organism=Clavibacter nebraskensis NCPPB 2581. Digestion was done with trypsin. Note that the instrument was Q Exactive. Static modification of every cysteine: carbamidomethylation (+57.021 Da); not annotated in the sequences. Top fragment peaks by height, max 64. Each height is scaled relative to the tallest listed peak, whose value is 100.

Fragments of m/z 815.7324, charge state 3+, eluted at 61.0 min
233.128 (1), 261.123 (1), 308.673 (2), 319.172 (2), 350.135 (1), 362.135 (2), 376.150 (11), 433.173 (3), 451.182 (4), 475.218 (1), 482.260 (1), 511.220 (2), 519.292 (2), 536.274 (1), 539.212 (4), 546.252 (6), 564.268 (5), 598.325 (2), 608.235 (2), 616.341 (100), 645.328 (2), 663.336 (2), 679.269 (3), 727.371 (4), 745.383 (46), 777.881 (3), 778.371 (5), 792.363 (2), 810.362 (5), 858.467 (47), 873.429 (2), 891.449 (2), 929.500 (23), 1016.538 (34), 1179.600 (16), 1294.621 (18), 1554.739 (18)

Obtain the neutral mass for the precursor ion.
2444.175 Da, where the mass equals 3 times (m/z − 1.00728).

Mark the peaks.
y3 +SGR	319.17
y5 +SI	519.29
y6 +P	616.34
y6++	308.67
y7 +E	745.38
y8 +L	858.47
y9 +A	929.50
y10 +S	1016.54
y11 +Y	1179.60
y12 +D	1294.62
y14 +PY	1554.74
y14++	777.88
b3 +ADY	350.14
b4 +T	451.18
b5 +L	564.27
b6 +V	663.34
b7 +D	778.37
b8 +L	891.45
y6-H2O	598.33
y7-H2O	727.37
b4-H2O	433.17
b5-H2O	546.25
b6-H2O	645.33
b8-H2O	873.43
a5	536.27
internal-PY-CO	233.13
internal-PY	261.12
internal-PYD	376.15
internal-PYDY	539.21

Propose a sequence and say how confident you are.
1. ADYTLVDLPYDYSALEPSISGR (99%)

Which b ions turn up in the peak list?
b3, b4, b5, b6, b7 and b8.

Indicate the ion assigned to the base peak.
The identity of the m/z 616.341 peak is y6: the last 6 residues (PSISGR), charge 1+.